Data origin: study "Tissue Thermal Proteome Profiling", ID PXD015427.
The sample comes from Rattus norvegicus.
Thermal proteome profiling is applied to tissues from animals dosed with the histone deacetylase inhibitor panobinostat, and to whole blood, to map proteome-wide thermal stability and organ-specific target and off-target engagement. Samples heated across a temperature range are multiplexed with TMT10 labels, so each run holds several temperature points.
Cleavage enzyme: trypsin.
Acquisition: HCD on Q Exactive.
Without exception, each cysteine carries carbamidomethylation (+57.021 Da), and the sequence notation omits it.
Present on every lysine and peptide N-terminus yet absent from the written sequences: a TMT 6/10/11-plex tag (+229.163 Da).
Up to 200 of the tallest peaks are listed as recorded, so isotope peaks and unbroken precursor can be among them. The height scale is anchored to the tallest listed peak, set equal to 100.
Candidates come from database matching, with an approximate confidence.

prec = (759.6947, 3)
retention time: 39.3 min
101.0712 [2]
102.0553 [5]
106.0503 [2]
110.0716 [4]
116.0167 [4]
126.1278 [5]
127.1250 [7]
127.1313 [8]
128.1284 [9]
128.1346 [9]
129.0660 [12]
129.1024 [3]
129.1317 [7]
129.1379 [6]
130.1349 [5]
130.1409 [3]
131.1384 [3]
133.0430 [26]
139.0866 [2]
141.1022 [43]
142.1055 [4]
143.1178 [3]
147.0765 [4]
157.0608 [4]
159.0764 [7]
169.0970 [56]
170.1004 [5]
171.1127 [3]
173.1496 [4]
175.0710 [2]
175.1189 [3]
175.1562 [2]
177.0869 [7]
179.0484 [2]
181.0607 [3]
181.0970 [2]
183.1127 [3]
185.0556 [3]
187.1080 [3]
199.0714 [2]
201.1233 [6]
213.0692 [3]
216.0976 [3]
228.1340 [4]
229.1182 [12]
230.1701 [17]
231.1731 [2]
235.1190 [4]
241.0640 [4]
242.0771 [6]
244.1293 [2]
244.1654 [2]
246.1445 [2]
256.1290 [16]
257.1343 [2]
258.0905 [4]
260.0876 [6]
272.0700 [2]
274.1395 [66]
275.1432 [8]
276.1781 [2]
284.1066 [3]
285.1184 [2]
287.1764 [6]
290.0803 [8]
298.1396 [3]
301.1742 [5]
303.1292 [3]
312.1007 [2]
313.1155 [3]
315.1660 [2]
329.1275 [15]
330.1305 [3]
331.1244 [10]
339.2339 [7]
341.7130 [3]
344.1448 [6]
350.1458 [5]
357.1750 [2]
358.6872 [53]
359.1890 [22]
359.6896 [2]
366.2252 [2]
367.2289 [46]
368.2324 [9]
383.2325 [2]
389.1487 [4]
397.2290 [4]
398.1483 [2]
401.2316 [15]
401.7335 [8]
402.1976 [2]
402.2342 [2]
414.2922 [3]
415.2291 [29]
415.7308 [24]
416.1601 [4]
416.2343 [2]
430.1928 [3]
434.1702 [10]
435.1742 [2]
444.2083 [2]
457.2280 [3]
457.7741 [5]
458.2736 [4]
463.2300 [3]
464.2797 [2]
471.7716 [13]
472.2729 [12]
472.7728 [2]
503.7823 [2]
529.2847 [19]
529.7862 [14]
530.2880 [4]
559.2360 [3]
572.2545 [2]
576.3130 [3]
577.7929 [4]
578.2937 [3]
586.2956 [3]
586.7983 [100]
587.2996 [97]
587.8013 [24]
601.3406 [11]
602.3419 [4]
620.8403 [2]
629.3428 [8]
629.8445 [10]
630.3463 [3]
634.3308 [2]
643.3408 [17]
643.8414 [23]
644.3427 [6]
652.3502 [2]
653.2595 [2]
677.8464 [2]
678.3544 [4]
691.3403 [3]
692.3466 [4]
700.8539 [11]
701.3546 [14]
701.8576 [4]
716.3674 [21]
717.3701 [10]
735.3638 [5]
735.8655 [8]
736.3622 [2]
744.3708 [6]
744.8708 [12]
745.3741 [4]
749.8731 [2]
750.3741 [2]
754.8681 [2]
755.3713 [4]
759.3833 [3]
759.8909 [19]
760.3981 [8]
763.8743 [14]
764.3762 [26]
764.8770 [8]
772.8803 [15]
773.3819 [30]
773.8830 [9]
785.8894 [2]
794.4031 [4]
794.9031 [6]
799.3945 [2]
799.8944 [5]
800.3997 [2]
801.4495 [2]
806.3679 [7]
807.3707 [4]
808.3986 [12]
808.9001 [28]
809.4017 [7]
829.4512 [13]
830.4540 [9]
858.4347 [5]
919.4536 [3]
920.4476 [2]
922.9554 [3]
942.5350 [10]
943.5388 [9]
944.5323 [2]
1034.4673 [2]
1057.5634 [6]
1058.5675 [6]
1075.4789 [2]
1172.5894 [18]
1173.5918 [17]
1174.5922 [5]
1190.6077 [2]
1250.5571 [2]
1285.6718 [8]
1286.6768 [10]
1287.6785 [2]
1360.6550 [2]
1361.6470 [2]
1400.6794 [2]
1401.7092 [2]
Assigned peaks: y1 = 106.0503, y2 = 177.0869, y3 = 274.1395, y4 = 434.1702, b1 = 367.2289, b2 = 464.2797, b3 = 601.3406, b3^2 = 301.1742, b4 = 716.3674, b4^2 = 358.6872, b5 = 829.4512, b5^2 = 415.2291, b6 = 942.5350, b6^2 = 471.7716, b7 = 1057.5634, b7^2 = 529.2847, b8 = 1172.5894, b8^2 = 586.7983, b9 = 1285.6718, b9^2 = 643.3408, b10^2 = 700.8539, b11^2 = 744.3708, b12^2 = 772.8803, b13^2 = 808.3986, y2-18 = 159.0764, y3-18 = 256.1290, y4-18 = 416.1601, b8-18^2 = 577.7929, b9-18^2 = 634.3308, b10-17^2 = 692.3466, b11-18^2 = 735.3638, b12-18^2 = 763.8743, b13-18^2 = 799.3945, a1 = 339.2339, int(GA-28) = 101.0712, int(GA) = 129.0660, int(PA-28) = 141.1022, int(AV-28) = 143.1178, int(PA) = 169.0970, int(AV) = 171.1127, int(DI-28) = 201.1233, int(SGA) = 216.0976, int(GAV) = 228.1340, int(DI) = 229.1182, int(PH) = 235.1190, int(N[Deamidated]SG-18) = 242.0771, int(CP) = 258.0905, int(N[Deamidated]SG) = 260.0876, int(EC-18) = 272.0700, int(EC) = 290.0803, int(SGAV) = 315.1660, int(CPA) = 329.1275, int(N[Deamidated]SGA) = 331.1244, int(IDD) = 344.1448, int(PHD) = 350.1458, int(GAVE) = 357.1750, int(VEC) = 389.1487, int(DIID) = 457.2280, int(PHDI) = 463.2300, int(PHDII) = 576.3130, int(PHDIID) = 691.3403, Imm-E = 102.0553, Imm-H = 110.0716, Imm-C(cam) = 133.0430, cleaved tag = 230.1701, reporter ion = 126.1278, reporter ion = 127.1250, reporter ion = 127.1313, reporter ion = 128.1284, reporter ion = 128.1346, reporter ion = 129.1317, reporter ion = 129.1379, reporter ion = 130.1349, reporter ion = 130.1409, reporter ion = 131.1384, int(PA-28) isotope = 142.1055, int(PA) isotope = 170.1004, cleaved tag isotope = 231.1731, y3-18 isotope = 257.1343, y3 isotope = 275.1432, int(CPA) isotope = 330.1305, b4^2 isotope = 359.1890, b4^2 2nd isotope = 359.6896, b1 isotope = 368.2324, b5^2 isotope = 415.7308, b5^2 2nd isotope = 416.2343, y4 isotope = 435.1742, b6^2 isotope = 472.2729, b6^2 2nd isotope = 472.7728, b7^2 isotope = 529.7862, b7^2 2nd isotope = 530.2880, b8-18^2 isotope = 578.2937, b8^2 isotope = 587.2996, b8^2 2nd isotope = 587.8013, b3 isotope = 602.3419, b9^2 isotope = 643.8414, b9^2 2nd isotope = 644.3427, b10^2 isotope = 701.3546, b10^2 2nd isotope = 701.8576, b4 isotope = 717.3701, b11-18^2 isotope = 735.8655, b11-18^2 2nd isotope = 736.3622, b12-18^2 isotope = 764.3762, b12-18^2 2nd isotope = 764.8770, b5 isotope = 830.4540, b6 isotope = 943.5388, b7 isotope = 1058.5675, b8 isotope = 1173.5918, b8 2nd isotope = 1174.5922, b9 isotope = 1286.6768, b9 2nd isotope = 1287.6785
Potential peptides:
1. HPHDIIDDIN[Deamidated]SGAVECPAS (0.99)
Elemental formula: C93[13C]4H150N25[15N]O35S
Monoisotopic mass: 2276.0582 Da
Matched intensity: 78%
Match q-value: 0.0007
Measured neutral mass: 2276.062 Da
Order taken from the database: V14-E15